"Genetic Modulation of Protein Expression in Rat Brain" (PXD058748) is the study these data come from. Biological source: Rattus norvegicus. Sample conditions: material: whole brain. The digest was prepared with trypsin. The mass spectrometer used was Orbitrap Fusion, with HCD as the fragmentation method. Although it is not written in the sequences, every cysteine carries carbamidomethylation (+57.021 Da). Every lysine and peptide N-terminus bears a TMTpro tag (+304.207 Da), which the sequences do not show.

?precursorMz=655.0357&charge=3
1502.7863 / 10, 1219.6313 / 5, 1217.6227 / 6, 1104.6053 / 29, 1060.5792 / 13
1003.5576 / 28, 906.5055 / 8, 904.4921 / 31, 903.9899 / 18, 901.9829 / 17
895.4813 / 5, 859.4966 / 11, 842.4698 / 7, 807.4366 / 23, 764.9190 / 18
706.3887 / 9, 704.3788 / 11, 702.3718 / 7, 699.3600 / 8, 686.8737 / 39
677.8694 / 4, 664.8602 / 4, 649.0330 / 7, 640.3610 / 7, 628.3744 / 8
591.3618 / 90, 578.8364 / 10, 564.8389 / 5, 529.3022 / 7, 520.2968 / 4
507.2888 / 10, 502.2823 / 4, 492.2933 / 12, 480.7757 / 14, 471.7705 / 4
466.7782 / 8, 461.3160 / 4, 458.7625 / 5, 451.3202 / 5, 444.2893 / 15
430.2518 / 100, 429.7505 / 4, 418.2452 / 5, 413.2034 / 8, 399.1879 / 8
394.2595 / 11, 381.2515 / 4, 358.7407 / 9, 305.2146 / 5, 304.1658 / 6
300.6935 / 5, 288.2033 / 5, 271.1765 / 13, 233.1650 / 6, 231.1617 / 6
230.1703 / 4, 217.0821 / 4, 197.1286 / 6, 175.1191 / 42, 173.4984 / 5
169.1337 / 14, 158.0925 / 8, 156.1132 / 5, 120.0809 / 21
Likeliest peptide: RPSVDTPVTDVGFLR, 0.99
Modified residues: only the fixed ones
Chemical formula: C81[13C]7H144N22[15N]2O26
Theoretical neutral mass: 1962.0859 Da
Error: -0.3 ppm
Bonds covered: 12 of 14
Source protein: Brain-enriched guanylate kinase-associated protein (Begain, O88881)
Residues: 263-277
Organism: Rattus norvegicus
Neutral mass: 1962.085 Da
Stretches of unproven order: P2-V4
Interpreted peaks:
  120.0809 F immonium
  158.0925 y1-NH3+
  169.1337 PV-CO internal
  175.1191 y1+
  197.1286 PV internal
  217.0821 DT internal
  231.1617 b1++
  271.1765 y2-NH3+
  288.2033 y2+
  304.1658 VGF internal
  305.2146 tag ion
  399.1879 PSVD internal
  413.2034 VDTP internal
  418.2452 y3-NH3+
  430.2518 b5++
  461.3160 b1+
  471.7705 b6-H2O++
  480.7757 b6++
  492.2933 y4+
  502.2823 y9++
  520.2968 b7-H2O++
  529.3022 b7++
  578.8364 b8++
  591.3618 y5+
  628.3744 b3-NH3+
  649.0330 parent-H2O+++
  677.8694 b10-H2O++
  686.8737 b10++
  706.3887 y6+
  764.9190 b12++
  807.4366 y7+
  842.4698 b5-NH3+
  859.4966 b5+
  906.5055 y8+
  1003.5576 y9+
  1104.6053 y10+
  1219.6313 y11+
  1502.7863 y14+